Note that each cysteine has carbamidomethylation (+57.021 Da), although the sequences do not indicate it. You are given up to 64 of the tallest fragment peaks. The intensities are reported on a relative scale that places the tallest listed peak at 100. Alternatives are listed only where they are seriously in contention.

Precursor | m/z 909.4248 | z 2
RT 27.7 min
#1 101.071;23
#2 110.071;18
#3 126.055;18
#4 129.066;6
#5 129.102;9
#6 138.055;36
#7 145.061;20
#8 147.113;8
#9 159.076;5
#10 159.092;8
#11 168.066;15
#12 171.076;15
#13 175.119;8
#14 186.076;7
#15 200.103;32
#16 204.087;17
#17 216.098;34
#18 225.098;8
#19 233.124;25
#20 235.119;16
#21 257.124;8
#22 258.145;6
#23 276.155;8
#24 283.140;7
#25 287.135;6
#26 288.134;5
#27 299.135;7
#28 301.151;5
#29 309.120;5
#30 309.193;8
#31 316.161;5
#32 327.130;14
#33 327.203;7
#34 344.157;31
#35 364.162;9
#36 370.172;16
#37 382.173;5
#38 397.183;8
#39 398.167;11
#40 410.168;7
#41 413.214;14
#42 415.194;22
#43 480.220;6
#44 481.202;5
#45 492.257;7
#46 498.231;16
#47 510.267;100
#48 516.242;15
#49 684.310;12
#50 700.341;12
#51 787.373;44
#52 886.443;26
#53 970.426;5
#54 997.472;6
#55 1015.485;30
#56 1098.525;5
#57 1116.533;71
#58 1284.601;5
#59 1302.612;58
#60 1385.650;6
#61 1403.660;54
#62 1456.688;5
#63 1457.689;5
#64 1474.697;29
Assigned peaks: 147.113 [y1] | 276.155 [y2] | 413.214 [y3] | 510.267 [y4] | 700.341 [y5] | 787.373 [y6] | 886.443 [y7] | 1015.485 [y8] | 1116.533 [y9] | 1302.612 [y10] | 1403.660 [y11] | 1474.697 [y12] | 145.061 [b2] | 216.098 [b3] | 344.157 [b4] | 415.194 [b5] | 516.242 [b6] | 129.102 [y1-H2O] | 258.145 [y2-H2O] | 492.257 [y4-H2O] | 997.472 [y8-H2O] | 1098.525 [y9-H2O] | 1284.601 [y10-H2O] | 1385.650 [y11-H2O] | 1456.688 [y12-H2O] | 327.130 [b4-NH3] | 397.183 [b5-H2O] | 398.167 [b5-NH3] | 498.231 [b6-H2O] | 684.310 [b7-H2O] | 316.161 [a4] | 129.066 [int(GA)] | 200.103 [int(AQ)] | 235.119 [int(PH)] | 257.124 [int(GAQ)] | 283.140 [int(QAT-H2O)] | 288.134 [int(TW)] | 301.151 [int(QAT)] | 364.162 [int(PHE)] | 101.071 [imm(Q)] | 110.071 [imm(H)] | 159.092 [imm(W)] | 1457.689 [y12-H2O iso1]
Best candidate: SGAQATWTEVSW(kyn)PHEK (90%)
Modified residues: oxidation to kynurenine on W12 | Share of listed intensity explained: 78% | Bonds covered: 14 of 15 | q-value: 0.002 | Source protein: Hemopexin (Hpx, Q91X72) | Protein positions: 385-400 | Taxon: Mus musculus | Precursor neutral mass: 1816.835 Da | Residues whose order the peaks leave open: S1-G2

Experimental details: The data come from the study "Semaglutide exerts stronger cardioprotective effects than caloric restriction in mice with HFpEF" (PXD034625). The biological material was derived from Mus musculus. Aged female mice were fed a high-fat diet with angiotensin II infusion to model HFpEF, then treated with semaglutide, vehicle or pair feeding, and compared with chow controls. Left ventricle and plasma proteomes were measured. Sample conditions: material: blood plasma. The enzyme used for digestion was trypsin. Fragmentation = HCD.